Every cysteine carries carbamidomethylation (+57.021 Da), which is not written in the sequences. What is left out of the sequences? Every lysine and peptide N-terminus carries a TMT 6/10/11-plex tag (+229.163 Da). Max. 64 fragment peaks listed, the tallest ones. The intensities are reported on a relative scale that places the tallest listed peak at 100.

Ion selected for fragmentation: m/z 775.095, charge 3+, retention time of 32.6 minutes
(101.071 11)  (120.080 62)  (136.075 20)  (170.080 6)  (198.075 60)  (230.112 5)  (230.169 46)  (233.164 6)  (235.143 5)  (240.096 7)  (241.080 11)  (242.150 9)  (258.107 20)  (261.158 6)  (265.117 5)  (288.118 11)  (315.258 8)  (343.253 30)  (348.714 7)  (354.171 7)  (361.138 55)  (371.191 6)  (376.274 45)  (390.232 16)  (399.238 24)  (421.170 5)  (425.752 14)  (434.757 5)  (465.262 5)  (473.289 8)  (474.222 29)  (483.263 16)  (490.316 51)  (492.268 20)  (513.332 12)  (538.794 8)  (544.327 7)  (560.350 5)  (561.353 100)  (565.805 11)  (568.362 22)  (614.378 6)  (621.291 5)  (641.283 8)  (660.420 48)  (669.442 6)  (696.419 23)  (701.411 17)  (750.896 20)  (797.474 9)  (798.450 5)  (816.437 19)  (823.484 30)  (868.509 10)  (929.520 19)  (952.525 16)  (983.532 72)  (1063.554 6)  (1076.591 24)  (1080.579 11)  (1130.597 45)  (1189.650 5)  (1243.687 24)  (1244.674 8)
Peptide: LPQQTADFLQEYVANK
P(correct): 99%
Next best: none found
Molecular formula: C100[13C]8H169N23[15N]2O31; Matched intensity: 63%; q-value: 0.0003; Source protein: A-kinase anchoring protein 8 like (AKAP8L, A0A8V0XAX3); Order taken from the database: P2-Q3
Peak labels:
m/z 561.35: y3
m/z 983.53: b7
m/z 120.08: F immonium
m/z 490.32: y2
m/z 660.42: y4
m/z 230.17: cleaved tag
m/z 1130.60: b8
m/z 376.27: y1
m/z 343.25: b1
m/z 823.48: y5
m/z 1243.69: b9
m/z 696.42: b4
m/z 568.36: b3
m/z 258.11: QE internal
m/z 136.08: Y immonium
m/z 952.53: y6
m/z 288.12: TAD internal
m/z 101.07: Q immonium
m/z 1080.58: y7
m/z 868.51: b6
m/z 797.47: b5
m/z 242.15: LQ internal
m/z 315.26: a1
m/z 473.29: y2-NH3
m/z 641.28: PQQTAD internal
m/z 544.33: y3-NH3
m/z 240.10: QE-H2O internal
m/z 1063.55: y7-NH3
m/z 261.16: FL internal
m/z 233.16: FL-CO internal
m/z 371.19: LQE internal
m/z 421.17: QEY internal
m/z 230.11: QT internal

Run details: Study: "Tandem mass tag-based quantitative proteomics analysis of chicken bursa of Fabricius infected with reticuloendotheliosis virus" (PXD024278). Source species: Gallus gallus. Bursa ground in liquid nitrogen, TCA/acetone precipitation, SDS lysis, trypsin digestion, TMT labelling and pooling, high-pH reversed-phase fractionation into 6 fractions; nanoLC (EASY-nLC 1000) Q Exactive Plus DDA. The sample: strain: specific-pathogen-free chicken; material: bursa of Fabricius; fraction: 8. Protein cleavage by trypsin. The mass spectrometer used was Q Exactive Plus, with HCD as the fragmentation method.